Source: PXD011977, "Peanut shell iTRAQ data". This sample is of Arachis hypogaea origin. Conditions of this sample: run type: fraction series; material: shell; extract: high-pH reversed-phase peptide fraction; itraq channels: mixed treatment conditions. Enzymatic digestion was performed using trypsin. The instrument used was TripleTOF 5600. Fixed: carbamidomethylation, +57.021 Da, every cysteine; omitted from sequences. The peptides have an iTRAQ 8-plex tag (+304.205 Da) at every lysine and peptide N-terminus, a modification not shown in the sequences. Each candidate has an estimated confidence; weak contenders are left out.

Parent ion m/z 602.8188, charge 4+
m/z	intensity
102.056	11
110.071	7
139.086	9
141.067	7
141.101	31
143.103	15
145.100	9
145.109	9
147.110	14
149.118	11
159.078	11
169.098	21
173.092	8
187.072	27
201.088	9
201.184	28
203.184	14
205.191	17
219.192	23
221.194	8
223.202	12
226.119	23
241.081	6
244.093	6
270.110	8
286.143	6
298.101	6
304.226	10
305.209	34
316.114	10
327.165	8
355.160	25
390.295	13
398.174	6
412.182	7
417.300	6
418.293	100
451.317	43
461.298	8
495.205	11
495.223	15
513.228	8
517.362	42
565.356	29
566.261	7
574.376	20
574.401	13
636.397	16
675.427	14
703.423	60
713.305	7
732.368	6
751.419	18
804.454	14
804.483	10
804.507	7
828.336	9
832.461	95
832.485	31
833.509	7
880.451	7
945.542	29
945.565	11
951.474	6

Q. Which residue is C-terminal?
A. It is lysine (K).

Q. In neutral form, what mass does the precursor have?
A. (m/z − 1.00728) × 4 = 2407.246 Da.

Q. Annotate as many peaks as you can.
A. 173.092 = TA internal | 298.101 = GEE-H2O internal | 305.209 = whole tag | 316.114 = GEE internal | 355.160 = PAGE internal | 390.295 = a1 | 412.182 = PAGEG internal | 418.293 = b1 | 451.317 = y1 | 513.228 = PAGEGT internal | 517.362 = b2 | 565.356 = y2 | 574.376 = b3 | 636.397 = y3 | 675.427 = a4 | 703.423 = b4 | 732.368 = y12++ | 751.419 = y4 | 832.461 = b5 | 880.451 = y5 | 945.565 = b6

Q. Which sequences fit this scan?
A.
1. IVGEEIPAGEGTAEDANK [0.99]

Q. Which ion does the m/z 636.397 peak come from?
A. Assignment for m/z 636.397: y3, i.e. the last 3 residues (ANK), charge 1+.

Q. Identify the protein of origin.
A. Hyaluronan/mRNA-binding protein domain-containing protein (Ahy_A09g045974, A0A445BNJ1), residues 205 to 222.

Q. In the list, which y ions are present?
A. y1, y2, y3, y4, y5 and y12.